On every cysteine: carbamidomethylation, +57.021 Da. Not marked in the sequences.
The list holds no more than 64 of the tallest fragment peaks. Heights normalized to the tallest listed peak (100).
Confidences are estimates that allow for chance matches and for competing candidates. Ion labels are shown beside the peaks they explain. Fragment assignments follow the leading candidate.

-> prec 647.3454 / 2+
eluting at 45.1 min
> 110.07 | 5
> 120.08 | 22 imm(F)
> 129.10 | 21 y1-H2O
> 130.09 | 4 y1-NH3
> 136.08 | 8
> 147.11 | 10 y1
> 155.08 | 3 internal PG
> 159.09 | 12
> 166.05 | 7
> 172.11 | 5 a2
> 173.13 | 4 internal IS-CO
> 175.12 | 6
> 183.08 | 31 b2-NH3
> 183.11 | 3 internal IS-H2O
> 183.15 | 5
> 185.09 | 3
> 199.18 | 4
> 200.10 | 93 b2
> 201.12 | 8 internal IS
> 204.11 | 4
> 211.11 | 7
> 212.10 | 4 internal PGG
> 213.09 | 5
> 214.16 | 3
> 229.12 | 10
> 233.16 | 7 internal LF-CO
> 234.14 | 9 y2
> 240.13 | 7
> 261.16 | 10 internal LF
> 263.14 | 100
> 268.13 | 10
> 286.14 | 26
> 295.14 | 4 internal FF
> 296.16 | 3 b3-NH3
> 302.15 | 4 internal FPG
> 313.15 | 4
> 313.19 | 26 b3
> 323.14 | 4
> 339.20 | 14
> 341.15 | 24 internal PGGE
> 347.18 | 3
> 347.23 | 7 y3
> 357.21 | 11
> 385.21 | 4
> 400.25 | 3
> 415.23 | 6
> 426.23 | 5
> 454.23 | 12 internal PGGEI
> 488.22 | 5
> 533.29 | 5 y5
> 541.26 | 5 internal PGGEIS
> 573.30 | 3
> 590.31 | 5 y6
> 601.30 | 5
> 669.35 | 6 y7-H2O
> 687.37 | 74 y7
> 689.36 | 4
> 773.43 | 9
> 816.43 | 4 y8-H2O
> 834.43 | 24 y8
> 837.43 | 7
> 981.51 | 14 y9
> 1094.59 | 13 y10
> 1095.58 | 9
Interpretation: AQLFFPGGEISK
Chance of being right: 99%
Lower-ranked matches: none in contention
Explained intensity: 59%
Cleavages seen: 9 of 11
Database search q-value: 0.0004
Measured neutral mass: 1292.676 Da
Peptide ends: one end was not made by the enzyme
Residues whose order the peaks leave open: A1-Q2, G8-E9

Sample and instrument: Digestion enzyme: trypsin. How were the spectra acquired? On Q Exactive, using HCD.